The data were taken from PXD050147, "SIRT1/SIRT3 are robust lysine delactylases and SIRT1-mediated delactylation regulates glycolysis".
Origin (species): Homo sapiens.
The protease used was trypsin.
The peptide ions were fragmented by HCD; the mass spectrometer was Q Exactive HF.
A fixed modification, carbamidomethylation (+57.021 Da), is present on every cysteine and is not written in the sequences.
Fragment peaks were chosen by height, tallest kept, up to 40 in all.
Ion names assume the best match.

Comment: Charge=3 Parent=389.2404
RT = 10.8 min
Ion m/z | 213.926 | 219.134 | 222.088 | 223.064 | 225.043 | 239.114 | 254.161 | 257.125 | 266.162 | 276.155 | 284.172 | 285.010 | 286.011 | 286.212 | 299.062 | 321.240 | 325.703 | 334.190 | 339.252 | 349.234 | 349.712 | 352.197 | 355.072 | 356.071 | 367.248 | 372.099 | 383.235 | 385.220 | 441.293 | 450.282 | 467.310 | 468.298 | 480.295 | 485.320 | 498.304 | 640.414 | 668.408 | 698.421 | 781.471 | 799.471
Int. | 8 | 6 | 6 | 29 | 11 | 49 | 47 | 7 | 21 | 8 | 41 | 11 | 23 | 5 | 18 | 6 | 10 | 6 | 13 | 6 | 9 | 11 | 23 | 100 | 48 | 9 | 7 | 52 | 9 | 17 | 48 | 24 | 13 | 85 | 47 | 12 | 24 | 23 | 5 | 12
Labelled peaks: 284.172 [y2] | 385.220 [y3] | 498.304 [y4] | 698.421 [y5] | 349.712 [y5++] | 799.471 [y6] | 254.161 [b2] | 367.248 [b3] | 468.298 [b4] | 668.408 [b5] | 266.162 [y2-H2O] | 480.295 [y4-H2O] | 349.234 [b3-H2O] | 450.282 [b4-H2O] | 325.703 [b5-H2O++] | 339.252 [a3] | 640.414 [a5] | 383.235 [precursor-H2O+++] | 239.114 [int. TH] | 334.190 [int. ITH-H2O] | 352.197 [int. ITH]
Likeliest peptide: RPITK(+72.02)ITHK
P(correct): 90%
Share of listed intensity explained: 54%
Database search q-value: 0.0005
Source protein: PHD finger protein 3 (PHF3, Q92576)
Residues: 1048-1056
Order not fixed by the main ion series: R1-P2, H8-K9